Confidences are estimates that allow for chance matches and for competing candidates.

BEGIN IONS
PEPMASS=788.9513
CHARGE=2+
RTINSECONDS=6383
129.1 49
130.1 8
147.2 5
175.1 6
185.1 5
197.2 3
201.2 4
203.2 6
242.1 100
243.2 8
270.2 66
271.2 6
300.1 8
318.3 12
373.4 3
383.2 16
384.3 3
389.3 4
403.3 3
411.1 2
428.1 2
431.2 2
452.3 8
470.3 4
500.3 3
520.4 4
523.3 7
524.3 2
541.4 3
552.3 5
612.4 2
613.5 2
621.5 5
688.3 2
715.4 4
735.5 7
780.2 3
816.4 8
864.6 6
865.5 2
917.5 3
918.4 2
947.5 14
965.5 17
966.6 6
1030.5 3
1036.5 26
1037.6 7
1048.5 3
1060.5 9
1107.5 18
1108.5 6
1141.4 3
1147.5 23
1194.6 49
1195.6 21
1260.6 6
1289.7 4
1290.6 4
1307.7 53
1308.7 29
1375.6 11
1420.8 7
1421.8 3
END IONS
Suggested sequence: [+57.0215]-VLLSAATENTFLLK
Chance of being right: 75%
Competing matches: another sequence or form (confidence 25%)
Precursor neutral mass: 1575.888 Da
Annotated peaks:
* 147.2 = y1
* 373.4 = y3
* 520.4 = y4
* 621.5 = y5
* 735.5 = y6
* 864.6 = y7
* 965.5 = y8
* 1036.5 = y9
* 1107.5 = y10
* 1194.6 = y11
* 1307.7 = y12
* 1420.8 = y13
* 270.2 = b2
* 383.2 = b3
* 470.3 = b4
* 541.4 = b5
* 612.4 = b6
* 947.5 = y8-H2O
* 452.3 = b4-H2O
* 523.3 = b5-H2O
* 129.1 = a1
* 242.1 = a2
* 384.3 = b3 isotope
* 865.5 = y7 isotope
* 966.6 = y8 isotope
* 1037.6 = y9 isotope
* 1108.5 = y10 isotope
* 1195.6 = y11 isotope
* 1308.7 = y12 isotope
* 1421.8 = y13 isotope

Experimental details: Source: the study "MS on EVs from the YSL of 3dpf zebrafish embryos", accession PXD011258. Species of origin: Danio rerio. Sample conditions: material: extracellular vesicles. Cleaved with trypsin. The instrument was LTQ Orbitrap, and the fragmentation method was HCD. Fragment masses are of low resolution, good to about 0.5 m/z.